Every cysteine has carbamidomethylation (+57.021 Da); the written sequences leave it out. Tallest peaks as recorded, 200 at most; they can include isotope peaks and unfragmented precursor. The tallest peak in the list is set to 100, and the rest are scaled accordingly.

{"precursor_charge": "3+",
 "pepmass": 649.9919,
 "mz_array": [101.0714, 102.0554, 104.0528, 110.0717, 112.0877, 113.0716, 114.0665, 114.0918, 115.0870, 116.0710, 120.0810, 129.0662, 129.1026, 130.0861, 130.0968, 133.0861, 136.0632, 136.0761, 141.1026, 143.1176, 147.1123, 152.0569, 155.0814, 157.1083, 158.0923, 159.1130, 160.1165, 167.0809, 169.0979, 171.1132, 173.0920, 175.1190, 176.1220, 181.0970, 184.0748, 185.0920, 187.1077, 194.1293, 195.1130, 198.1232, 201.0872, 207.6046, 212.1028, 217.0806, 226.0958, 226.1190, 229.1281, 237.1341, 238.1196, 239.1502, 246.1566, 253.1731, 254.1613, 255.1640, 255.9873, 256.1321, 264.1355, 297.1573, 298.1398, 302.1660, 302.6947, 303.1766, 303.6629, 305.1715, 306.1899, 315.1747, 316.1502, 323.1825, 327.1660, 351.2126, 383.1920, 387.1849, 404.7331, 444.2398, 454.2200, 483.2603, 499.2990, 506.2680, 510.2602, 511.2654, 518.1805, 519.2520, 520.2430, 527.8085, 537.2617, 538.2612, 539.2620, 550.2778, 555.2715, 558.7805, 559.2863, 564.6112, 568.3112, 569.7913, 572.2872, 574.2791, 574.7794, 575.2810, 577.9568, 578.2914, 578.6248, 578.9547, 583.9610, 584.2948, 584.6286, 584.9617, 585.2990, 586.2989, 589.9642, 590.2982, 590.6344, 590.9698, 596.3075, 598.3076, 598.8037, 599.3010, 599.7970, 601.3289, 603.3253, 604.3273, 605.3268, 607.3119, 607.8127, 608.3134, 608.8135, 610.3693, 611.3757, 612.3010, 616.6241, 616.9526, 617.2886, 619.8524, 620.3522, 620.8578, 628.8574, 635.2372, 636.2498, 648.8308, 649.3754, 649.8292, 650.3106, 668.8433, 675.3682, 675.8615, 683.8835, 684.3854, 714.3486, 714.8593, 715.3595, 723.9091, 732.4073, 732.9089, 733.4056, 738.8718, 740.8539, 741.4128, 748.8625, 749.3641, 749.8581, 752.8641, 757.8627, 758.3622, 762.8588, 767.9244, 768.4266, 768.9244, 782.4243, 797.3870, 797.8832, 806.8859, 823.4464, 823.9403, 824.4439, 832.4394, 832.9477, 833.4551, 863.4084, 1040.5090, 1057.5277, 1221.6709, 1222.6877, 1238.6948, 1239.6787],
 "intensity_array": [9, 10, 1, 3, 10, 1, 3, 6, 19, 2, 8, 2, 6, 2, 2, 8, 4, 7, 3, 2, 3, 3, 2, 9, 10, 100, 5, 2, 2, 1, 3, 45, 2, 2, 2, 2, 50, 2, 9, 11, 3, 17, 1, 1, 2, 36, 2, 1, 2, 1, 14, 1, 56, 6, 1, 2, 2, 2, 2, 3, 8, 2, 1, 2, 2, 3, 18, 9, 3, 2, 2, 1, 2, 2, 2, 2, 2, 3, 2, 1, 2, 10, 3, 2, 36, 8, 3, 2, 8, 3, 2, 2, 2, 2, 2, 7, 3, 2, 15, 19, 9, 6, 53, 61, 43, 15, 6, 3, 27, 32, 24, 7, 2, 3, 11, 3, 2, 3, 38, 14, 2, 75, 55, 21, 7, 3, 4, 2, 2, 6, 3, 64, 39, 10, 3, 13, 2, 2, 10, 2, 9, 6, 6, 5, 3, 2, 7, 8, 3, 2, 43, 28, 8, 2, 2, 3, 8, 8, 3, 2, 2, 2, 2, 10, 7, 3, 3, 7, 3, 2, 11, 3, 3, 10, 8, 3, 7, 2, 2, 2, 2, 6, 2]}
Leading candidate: SVEAPQPSAALQS(ph)LRSAR, 0.55 / SVEAPQPSAALQSLRS(ph)AR, 0.30
Annotation (top candidate): 101.0714 imm(Q); 102.0554 imm(E); 112.0877 imm(R-NH3); 157.1083 y1-H2O; 158.0923 y1-NH3; 159.1130 a2; 160.1165 a2 isotope; 169.0979 b2-H2O; 175.1190 y1; 176.1220 y1 isotope; 187.1077 b2; 229.1281 y2-NH3; 238.1196 int. PSA-H2O; 246.1566 y2; 256.1321 int. PSA; 297.1573 int. APQ; 298.1398 b3-H2O; 315.1747 y3-H2O; 316.1502 b3; 327.1660 int. PSAA; 387.1849 b4; 527.8085 y10-H3PO4 2+; 568.3112 int. PSAALQ; 612.3010 b6; 619.8524 y12-H3PO4 2+; 620.3522 y12-H3PO4 2+ isotope; 620.8578 y12-H3PO4 2+ 2nd isotope; 668.8433 y12 2+; 683.8835 y13-H3PO4 2+; 684.3854 y13-H3PO4 2+ isotope; 732.4073 y14-H3PO4 2+; 732.9089 y14-H3PO4 2+ isotope; 733.4056 y14-H3PO4 2+ 2nd isotope; 767.9244 y15-H3PO4 2+; 768.4266 y15-H3PO4 2+ isotope; 768.9244 y15-H3PO4 2+ 2nd isotope; 1238.6948 y12-H3PO4; 1239.6787 y12-H3PO4 isotope

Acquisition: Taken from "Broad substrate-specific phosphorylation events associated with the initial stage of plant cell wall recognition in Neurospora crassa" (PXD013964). Species: Neurospora crassa. Conditions of this sample: strain: FGSC 2489; genotype: wild type; medium: Vogel's salts, pre-grown on 2% sucrose; treatment: D-xylose; dose: 2 mM; time: 2 minute; extract: IMAC phosphopeptide enrichment. Analysis was carried out on Q Exactive.